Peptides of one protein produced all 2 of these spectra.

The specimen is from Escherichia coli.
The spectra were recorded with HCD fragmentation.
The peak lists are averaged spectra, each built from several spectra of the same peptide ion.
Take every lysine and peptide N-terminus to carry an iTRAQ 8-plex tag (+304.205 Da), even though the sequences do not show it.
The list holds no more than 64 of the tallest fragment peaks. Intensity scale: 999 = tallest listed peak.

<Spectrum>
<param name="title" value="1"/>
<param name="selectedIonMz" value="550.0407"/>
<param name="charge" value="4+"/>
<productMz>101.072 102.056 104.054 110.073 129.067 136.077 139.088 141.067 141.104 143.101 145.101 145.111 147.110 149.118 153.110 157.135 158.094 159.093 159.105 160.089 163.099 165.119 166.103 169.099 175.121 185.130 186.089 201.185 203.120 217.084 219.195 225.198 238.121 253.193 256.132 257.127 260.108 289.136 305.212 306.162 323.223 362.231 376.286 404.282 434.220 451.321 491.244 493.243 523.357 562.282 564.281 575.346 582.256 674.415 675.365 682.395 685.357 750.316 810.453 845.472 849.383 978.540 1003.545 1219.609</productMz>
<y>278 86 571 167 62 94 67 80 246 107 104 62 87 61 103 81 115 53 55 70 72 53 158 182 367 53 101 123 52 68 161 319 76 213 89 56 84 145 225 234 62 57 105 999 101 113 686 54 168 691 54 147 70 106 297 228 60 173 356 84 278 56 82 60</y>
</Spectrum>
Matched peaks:
mz,ion
404.282,b(1)
562.282,y(6)
491.244,y(5)
104.054,M immonium
175.121,y(1)
810.453,b(4)
675.365,y(7)
101.072,Q immonium
141.104,internal-PA-CO
306.162,y(2)
682.395,b(3)
305.212,cleaved tag
169.099,internal-PA
523.357,a(2)
289.136,y(2)-NH3
158.094,y(1)-NH3
376.286,a(1)
434.220,y(4)
186.089,internal-AGG
256.132,internal-PAS
102.056,E immonium
845.472,y(9)
260.108,internal-MQ
1003.545,y(11)
157.135,internal-IA-CO
238.121,internal-PAS-H2O
217.084,internal-SE
129.067,internal-AG
685.357,y(15)-H2O^2+
1219.609,y(13)
257.127,internal-AGGA
978.540,b(6)
185.130,internal-IA
Proposed peptide: VFMQPASEGTGIIAGGAMR, 99%

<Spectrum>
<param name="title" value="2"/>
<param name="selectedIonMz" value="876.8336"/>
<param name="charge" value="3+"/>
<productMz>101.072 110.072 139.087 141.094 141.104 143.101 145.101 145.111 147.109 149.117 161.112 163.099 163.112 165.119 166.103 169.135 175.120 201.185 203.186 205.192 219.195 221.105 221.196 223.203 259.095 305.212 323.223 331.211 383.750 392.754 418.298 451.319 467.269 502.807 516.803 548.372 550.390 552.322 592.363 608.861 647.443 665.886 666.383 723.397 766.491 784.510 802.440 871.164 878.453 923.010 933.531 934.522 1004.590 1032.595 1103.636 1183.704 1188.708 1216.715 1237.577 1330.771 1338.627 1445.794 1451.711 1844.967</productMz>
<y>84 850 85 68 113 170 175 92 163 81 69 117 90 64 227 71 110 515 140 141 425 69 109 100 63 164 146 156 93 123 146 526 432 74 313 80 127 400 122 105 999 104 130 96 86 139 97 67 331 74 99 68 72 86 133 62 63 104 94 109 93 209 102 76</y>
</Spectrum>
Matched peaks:
mz,ion
647.443,y(3)
110.072,H immonium
451.319,y(1)
467.269,b(5)^2+
552.322,b(7)^2+
516.803,b(6)^2+
1445.794,b(10)
305.212,cleaved tag
784.510,y(4)
1103.636,b(7)
666.383,b(9)^2+ M+1
550.390,y(2)
392.754,y(4)^2+
592.363,y(8)^2+
1330.771,b(9)
608.861,b(8)^2+
665.886,b(9)^2+
1216.715,b(8)
933.531,b(5)
802.440,b(12)^2+
723.397,b(10)^2+
766.491,y(4)-H2O
1032.595,b(6)
101.072,Q immonium
923.010,b(14)^2+
1004.590,a(6)
934.522,b(5) M+1
871.164,precursor-NH3^3+
1183.704,y(8)
Proposed peptide: RNMINVALNN[+0.9840]GTLQHPVK, 98%

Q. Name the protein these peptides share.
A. Small ribosomal subunit protein uS5 (rpsE, P0A7W1).

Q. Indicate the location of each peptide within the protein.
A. RNMINVALNNGTLQHPVK (69-86), VFMQPASEGTGIIAGGAMR (94-112).

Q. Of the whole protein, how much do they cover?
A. The coverage comes to 37 of 167 residues, or 22%.